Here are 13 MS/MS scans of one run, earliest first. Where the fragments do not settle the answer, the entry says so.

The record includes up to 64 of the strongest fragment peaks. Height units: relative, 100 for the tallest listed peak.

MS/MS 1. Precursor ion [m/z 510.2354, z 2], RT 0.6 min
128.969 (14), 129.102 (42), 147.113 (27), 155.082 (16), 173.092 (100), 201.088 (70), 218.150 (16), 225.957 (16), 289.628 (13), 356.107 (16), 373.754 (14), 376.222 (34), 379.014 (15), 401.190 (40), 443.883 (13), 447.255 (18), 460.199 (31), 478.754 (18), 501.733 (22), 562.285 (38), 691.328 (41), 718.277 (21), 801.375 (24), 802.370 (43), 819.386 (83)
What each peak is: -
Best match: unassigned

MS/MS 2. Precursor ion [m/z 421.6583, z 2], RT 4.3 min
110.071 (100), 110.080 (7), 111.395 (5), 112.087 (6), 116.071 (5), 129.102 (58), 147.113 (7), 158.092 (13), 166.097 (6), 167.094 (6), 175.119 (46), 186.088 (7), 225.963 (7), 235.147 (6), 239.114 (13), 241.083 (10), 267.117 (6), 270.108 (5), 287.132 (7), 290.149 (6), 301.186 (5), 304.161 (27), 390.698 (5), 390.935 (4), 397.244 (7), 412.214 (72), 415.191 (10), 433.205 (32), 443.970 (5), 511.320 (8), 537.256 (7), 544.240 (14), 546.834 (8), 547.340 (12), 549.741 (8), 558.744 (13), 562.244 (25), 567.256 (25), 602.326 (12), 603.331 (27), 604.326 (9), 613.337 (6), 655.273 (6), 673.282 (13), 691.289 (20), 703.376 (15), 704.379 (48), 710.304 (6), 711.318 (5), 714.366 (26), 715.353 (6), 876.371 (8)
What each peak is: -
Best match: no reliable match

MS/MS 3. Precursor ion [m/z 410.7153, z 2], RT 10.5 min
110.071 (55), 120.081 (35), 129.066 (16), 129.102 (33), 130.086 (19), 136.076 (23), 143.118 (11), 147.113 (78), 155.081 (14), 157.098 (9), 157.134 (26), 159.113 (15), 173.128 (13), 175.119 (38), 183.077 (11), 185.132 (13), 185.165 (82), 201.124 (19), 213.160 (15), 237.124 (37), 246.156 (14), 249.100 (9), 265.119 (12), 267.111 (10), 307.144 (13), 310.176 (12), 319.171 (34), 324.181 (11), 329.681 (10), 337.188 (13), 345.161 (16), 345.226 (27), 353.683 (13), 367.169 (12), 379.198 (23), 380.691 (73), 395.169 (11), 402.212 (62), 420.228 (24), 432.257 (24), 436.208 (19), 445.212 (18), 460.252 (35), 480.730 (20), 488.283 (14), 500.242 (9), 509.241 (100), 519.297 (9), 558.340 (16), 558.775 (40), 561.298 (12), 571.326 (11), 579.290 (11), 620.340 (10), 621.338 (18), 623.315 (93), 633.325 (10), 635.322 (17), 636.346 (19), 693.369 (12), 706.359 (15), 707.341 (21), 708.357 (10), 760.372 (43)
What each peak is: -
Best match: no peptide assigned

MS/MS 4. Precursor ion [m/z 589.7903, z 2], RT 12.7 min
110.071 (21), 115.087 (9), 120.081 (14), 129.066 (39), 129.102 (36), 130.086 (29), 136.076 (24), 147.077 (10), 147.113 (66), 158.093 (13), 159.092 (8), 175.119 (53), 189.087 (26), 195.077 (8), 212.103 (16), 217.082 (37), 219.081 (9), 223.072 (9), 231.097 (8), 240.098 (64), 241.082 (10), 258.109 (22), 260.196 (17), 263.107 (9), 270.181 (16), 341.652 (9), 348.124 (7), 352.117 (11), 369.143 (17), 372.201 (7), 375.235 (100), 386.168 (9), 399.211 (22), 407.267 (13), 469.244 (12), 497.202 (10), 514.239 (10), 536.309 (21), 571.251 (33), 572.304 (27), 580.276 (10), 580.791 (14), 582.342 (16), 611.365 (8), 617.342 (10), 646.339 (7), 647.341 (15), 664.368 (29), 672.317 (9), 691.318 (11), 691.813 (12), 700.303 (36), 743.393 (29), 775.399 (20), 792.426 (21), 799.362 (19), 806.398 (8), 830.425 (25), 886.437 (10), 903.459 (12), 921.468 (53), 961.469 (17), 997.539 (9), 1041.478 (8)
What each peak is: 120.081 = F immonium | 129.102 = y1-H2O | 130.086 = y1-NH3 | 147.113 = y1 | 240.098 = b2-H2O | 241.082 = b2-NH3 | 258.109 = b2 | 260.196 = y2 | 369.143 = b3-H2O | 386.168 = int. QEQ | 407.267 = y3 | 497.202 = b4-H2O | 536.309 = y4 | 647.341 = y5-NH3 | 664.368 = y5 | 775.399 = y6-NH3 | 792.426 = y6 | 903.459 = y7-H2O | 921.468 = y7
Best match: EQEQQEFIK
Chance of being right: 0.99
Elemental formula: C51H79N13O19
Error: +3.8 ppm
Intensity explained: 37%
Probable second peptide in the scan: SEMSPEELQK (2+, m/z 589.27): 217.082 = b2 | 348.124 = b3 | 646.339 = y5 | 743.393 = y6 | 830.425 = y7 | 961.469 = y8

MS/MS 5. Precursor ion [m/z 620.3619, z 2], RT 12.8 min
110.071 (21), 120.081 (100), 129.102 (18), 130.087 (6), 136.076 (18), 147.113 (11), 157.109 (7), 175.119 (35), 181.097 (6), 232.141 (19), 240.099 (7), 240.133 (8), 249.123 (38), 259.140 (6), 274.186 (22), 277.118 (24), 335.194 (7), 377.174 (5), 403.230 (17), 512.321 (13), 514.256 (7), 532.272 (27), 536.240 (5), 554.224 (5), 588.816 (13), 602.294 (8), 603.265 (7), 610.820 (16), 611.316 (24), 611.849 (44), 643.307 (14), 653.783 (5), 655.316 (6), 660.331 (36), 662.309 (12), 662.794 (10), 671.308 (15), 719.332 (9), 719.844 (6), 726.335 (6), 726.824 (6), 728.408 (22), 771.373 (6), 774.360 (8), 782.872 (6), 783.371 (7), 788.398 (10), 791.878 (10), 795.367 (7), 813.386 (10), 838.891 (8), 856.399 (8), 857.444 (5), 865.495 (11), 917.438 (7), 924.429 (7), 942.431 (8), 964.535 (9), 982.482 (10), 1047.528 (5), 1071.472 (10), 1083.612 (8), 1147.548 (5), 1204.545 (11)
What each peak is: 157.109 = y1-H2O | 175.119 = y1 | 259.140 = y2-NH3 | 512.321 = b4 | 611.849 = prec-NH3^2 | 728.408 = y7 | 857.444 = y8 | 865.495 = b8 | 1083.612 = y10
Best match: RLIEPNAAVTR
Chance of being right: 0.85
Elemental formula: C53H94N18O16
Error: -0.2 ppm
Intensity explained: 17%
Probable second peptide in the scan: FELQHGTEEQQEEVR (3+, m/z 620.29): 274.186 = y2 | 277.118 = b2 | 403.230 = y3 | 532.272 = y4 | 660.331 = y5 | 788.398 = y6 | 813.386 = b7 | 917.438 = y7 | 942.431 = b8 | 1071.472 = b9 | 1204.545 = y10

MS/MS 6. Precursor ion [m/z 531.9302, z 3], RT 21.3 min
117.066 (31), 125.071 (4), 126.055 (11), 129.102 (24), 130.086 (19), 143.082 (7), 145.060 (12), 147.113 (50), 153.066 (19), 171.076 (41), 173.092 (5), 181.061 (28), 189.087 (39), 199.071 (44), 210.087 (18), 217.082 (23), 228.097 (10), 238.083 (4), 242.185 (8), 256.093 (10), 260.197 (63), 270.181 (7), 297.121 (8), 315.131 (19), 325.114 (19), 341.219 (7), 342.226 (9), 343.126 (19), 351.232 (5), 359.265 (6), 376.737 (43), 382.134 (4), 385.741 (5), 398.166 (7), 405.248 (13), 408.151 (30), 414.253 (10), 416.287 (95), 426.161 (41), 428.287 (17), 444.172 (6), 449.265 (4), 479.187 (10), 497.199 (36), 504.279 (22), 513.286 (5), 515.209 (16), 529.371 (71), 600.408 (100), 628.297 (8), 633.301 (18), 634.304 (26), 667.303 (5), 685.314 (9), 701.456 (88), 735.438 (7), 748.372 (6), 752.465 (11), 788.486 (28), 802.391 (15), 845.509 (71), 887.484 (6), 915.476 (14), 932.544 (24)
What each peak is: -
Best match: no confident match
Part of the spectrum fits: ESGSTAIGVLK (2+, m/z 531.30): 147.113 = y1 | 217.082 = b2 | 260.197 = y2 | 359.265 = y3 | 416.287 = y4 | 529.371 = y5 | 600.408 = y6 | 701.456 = y7 | 788.486 = y8 | 802.391 = b9 | 845.509 = y9 | 915.476 = b10 | 932.544 = y10

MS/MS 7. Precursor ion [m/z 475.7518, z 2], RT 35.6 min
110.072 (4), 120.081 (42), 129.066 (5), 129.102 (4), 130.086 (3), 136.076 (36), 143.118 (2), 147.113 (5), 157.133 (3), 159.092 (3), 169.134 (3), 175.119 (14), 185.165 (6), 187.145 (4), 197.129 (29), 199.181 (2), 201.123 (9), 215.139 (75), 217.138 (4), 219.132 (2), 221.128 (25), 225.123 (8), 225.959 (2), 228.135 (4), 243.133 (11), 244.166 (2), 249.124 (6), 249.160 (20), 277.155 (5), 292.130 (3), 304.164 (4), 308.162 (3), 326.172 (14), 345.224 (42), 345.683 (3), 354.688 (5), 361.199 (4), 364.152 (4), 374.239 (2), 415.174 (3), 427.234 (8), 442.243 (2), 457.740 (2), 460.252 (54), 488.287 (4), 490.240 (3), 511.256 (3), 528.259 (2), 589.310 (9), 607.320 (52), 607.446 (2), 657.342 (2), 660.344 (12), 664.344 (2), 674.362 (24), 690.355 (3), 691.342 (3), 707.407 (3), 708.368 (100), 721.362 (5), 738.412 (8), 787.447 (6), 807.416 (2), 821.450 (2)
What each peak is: 120.081 = F immonium | 175.119 = y1 | 215.139 = a2 | 221.128 = int. TF-CO | 225.123 = b2-H2O | 243.133 = b2 | 249.124 = int. TF | 304.164 = y5^2 | 326.172 = b3-H2O | 345.224 = y3 | 345.683 = y6-H2O^2 | 354.688 = y6^2 | 364.152 = int. TFD | 442.243 = y4-H2O | 460.252 = y4 | 589.310 = y5-H2O | 607.320 = y5 | 690.355 = y6-H2O | 691.342 = y6-NH3 | 708.368 = y6 | 821.450 = y7
Best match: EITFDGLR
Chance of being right: 0.98
Elemental formula: C42H67N11O14
Error: +2.3 ppm
Intensity explained: 65%
Probable second peptide in the scan: SGFAVEWR (2+, m/z 476.24): 292.130 = b3 | 361.199 = y2 | 490.240 = y3 | 660.344 = y5 | 807.416 = y6

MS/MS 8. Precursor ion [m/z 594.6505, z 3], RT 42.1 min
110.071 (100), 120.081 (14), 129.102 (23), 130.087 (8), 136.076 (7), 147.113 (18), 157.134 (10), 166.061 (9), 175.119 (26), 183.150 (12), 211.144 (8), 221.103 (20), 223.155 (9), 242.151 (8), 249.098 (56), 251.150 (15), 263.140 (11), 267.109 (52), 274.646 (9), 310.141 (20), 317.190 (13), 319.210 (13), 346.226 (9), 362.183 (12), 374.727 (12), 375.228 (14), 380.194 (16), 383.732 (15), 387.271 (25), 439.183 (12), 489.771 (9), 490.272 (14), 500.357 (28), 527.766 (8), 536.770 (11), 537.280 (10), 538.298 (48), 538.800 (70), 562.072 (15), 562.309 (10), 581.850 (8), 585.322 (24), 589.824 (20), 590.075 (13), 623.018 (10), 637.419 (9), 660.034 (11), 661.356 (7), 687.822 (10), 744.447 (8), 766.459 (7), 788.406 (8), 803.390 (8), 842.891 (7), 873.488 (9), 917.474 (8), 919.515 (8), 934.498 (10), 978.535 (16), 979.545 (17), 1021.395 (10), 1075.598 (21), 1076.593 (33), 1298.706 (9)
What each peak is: 110.071 = H immonium | 175.119 = y1 | 581.850 = y10^2
Best match: ESQTSSPVIVHIDLTR
Chance of being right: 0.40

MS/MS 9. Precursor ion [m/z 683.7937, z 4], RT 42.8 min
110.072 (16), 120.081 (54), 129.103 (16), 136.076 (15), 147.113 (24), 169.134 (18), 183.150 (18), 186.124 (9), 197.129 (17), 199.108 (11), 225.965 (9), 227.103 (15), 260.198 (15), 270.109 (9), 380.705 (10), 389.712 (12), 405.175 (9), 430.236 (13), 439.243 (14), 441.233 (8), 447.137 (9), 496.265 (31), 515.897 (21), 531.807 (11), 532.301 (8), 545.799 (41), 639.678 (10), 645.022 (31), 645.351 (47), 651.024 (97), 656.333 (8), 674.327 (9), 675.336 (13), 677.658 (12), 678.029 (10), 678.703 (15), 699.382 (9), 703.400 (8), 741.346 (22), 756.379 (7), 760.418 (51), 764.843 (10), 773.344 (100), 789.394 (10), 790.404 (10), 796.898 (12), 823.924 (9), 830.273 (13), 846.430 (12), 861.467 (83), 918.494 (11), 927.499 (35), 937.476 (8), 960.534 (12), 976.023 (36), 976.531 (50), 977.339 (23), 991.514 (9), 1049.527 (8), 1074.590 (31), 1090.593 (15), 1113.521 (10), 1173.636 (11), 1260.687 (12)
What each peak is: -
Best match: unidentified
Part of the spectrum fits: VPETLIHSVNVTGTENVIK (3+, m/z 684.05): 147.113 = y1 | 197.129 = b2 | 260.198 = y2 | 703.400 = y6 | 760.418 = y7 | 861.467 = y8 | 960.534 = y9 | 1090.593 = b10 | 1260.687 = y12

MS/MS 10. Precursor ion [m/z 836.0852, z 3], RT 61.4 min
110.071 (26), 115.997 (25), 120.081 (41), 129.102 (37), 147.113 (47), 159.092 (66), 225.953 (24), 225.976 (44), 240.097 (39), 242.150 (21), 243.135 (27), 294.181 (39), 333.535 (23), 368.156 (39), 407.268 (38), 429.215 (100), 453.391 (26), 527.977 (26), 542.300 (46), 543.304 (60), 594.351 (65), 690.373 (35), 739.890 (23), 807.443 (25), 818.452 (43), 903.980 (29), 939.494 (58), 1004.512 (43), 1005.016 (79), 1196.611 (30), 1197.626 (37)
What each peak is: -
Best match: no reliable match

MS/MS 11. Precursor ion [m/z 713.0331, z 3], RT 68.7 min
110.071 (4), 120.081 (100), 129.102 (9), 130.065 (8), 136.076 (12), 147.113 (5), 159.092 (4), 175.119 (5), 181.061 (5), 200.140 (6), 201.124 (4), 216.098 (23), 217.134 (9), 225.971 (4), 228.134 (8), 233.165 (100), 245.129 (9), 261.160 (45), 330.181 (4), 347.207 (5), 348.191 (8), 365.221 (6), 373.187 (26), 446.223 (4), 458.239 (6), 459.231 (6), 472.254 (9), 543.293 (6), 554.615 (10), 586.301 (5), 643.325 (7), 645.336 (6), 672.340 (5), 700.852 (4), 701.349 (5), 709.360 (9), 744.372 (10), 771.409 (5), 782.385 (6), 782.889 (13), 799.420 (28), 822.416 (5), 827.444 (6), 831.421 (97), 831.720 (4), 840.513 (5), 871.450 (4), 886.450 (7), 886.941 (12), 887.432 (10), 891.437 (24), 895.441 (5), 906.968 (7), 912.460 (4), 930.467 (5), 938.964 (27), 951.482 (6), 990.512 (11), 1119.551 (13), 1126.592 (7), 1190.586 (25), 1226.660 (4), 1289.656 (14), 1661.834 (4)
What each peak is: -
Best match: no confident match

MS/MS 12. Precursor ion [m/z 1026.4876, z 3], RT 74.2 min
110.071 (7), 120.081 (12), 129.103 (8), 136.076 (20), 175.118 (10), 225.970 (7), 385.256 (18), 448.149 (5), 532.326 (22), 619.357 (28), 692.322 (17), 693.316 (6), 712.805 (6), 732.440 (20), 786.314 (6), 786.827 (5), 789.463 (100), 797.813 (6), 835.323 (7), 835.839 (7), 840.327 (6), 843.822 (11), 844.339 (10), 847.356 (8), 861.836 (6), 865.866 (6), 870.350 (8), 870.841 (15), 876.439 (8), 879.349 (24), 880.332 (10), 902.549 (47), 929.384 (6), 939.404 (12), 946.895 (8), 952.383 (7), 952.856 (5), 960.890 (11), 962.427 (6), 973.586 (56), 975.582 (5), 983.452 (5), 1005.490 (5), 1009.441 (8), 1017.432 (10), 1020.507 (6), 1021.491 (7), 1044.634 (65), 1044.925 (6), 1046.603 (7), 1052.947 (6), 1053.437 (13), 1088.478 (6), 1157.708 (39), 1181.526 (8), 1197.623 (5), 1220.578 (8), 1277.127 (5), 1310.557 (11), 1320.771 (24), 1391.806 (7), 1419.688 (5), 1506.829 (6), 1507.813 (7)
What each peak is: -
Best match: none found

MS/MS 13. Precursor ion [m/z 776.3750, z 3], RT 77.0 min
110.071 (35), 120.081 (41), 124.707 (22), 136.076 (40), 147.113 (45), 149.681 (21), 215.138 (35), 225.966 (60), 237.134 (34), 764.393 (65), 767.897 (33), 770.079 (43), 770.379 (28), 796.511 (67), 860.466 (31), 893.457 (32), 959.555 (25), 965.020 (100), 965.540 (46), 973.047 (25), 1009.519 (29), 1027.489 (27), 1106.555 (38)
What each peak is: -
Best match: no confident match

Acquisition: The sample originates from Scophthalmus maximus. Turbot were injected intraperitoneally with PBS, live Edwardsiella piscicida EIB202, or inactivated EIB202 to test how immune stimulation changes the liver lipid droplet proteome. Liver lipid droplets were isolated 48 hours after injection and analysed by label-free quantitative proteomics. Conditions of this sample: material: liver lipid droplets; time: 48 hours post-injection; treatment: PBS injection (control). For digestion, trypsin was used. Mass spectrometer Q Exactive HF, fragmentation HCD.